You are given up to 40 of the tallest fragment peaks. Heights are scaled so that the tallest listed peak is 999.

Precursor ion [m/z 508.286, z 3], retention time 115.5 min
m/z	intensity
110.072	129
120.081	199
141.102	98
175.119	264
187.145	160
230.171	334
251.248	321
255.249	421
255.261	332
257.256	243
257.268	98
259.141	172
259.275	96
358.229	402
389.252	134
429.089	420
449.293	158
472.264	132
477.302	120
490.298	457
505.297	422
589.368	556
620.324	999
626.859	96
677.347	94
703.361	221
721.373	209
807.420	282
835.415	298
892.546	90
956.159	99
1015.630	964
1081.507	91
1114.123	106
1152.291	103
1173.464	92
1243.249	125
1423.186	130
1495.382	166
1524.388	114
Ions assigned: imm F = 120.081 | y1 = 175.119 | cleaved tag = 230.171 | y2-NH3 = 259.141 | b2 = 358.229 | y3 = 389.252 | a3 = 477.302 | y4 = 490.298 | b3 = 505.297 | y5 = 589.368 | b4 = 620.324 | b5-H2O = 703.361 | b5 = 721.373 | a6 = 807.420 | b6 = 835.415
Ranking:
* (+229.16)-GAFDTNVVTLTR	99%
PTMs: a TMT 6/10/11-plex tag on the N-terminus; Elemental formula: C64[13C]4H112N17[15N]O21; Matched intensity: 51%; Bond coverage: 9 of 11; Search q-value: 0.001; Observed mass: 1521.836 Da; Residues the ladder does not order: G1-A2, L10-T11

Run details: The sample originates from Cyprinodon variegatus. Conditions of this sample: run type: fraction series; material: liver; sex: male; TMT mix: 5 ethinyl estradiol 100 ng/L pools and 5 solvent control (DMSO) pools; time: 7 days exposure. The digest was prepared with trypsin. These spectra were measured on LTQ Orbitrap Elite.